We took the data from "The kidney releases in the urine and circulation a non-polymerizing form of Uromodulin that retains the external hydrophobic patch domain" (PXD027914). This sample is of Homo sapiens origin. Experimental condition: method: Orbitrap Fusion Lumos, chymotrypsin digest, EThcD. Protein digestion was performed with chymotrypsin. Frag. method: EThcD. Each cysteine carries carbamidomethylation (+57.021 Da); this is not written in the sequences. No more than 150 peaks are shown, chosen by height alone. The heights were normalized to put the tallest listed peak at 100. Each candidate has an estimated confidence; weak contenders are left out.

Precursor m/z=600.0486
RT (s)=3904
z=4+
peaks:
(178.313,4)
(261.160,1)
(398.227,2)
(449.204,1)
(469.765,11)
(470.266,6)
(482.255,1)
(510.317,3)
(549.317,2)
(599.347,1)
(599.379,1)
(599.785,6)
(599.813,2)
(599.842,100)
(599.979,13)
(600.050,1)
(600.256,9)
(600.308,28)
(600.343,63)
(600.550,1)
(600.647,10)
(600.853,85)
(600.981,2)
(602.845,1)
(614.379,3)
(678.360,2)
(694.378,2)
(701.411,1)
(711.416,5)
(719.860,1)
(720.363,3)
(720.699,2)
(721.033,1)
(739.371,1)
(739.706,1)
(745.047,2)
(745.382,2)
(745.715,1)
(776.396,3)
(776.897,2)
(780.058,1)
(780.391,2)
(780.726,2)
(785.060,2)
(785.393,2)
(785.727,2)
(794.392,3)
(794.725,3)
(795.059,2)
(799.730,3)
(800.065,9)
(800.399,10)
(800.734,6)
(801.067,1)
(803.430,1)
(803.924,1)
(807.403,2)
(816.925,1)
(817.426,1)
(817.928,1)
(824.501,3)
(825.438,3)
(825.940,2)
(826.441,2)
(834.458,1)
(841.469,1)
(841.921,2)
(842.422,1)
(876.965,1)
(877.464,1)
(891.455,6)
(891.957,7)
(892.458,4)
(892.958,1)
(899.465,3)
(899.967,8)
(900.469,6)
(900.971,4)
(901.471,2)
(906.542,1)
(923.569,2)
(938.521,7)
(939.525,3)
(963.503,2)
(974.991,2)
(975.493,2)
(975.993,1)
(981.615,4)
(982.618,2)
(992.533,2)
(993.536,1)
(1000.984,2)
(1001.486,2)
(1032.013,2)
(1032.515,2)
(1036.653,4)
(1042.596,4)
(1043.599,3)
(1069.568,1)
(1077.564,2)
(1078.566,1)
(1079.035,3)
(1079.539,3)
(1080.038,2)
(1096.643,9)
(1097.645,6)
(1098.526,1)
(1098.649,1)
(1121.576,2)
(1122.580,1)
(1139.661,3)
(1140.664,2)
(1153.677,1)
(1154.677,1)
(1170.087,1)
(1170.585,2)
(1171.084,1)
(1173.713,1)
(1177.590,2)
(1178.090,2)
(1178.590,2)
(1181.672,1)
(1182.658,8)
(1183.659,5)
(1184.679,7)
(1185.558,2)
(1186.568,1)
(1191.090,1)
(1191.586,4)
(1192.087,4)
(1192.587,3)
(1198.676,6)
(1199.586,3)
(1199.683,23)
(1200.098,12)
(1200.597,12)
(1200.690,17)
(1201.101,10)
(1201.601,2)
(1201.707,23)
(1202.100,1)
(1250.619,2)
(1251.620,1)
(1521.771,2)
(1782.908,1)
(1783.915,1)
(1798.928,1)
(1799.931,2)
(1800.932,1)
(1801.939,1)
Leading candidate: SHREPPLELKDTDAAVGDNIGY, 99%
Modified residues: none
Theoretical neutral mass: 2396.1608 Da
Explained intensity: 9%
Cleavages seen: 9 of 21
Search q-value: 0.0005
Protein: Actin-related protein 2/3 complex subunit 2 (ARPC2, O15144)
Protein's organism: Homo sapiens
Observed mass: 2396.165 Da
Residues the ladder does not order: S1-H2, E4-L7, L9-K10, D11-D18
Matched peaks:
899.97 b17-H2O²⁺
900.47 b17-H2O²⁺ iso1
900.97 b17-H2O²⁺ iso2
1079.04 z20²⁺
720.36 b20³⁺
799.73 prec³⁺
1079.54 z20²⁺ iso1
720.70 b20³⁺ iso1
974.99 c18²⁺
975.49 c18²⁺ iso1
1080.04 z20²⁺ iso2
1032.52 c19²⁺ iso1
398.23 c3
745.05 c21³⁺
1000.98 z19²⁺
963.50 c8
745.38 c21³⁺ iso1
901.47 b17-H2O²⁺ iso3
1001.49 z19²⁺ iso1
1032.01 c19²⁺
745.72 c21³⁺ iso2
600.05 prec⁴⁺
721.03 b20³⁺ iso2
602.85 c10²⁺
482.26 c8²⁺
739.37 b21³⁺
449.20 y4-NH3
975.99 c18²⁺ iso2
739.71 b21³⁺ iso1
834.46 c7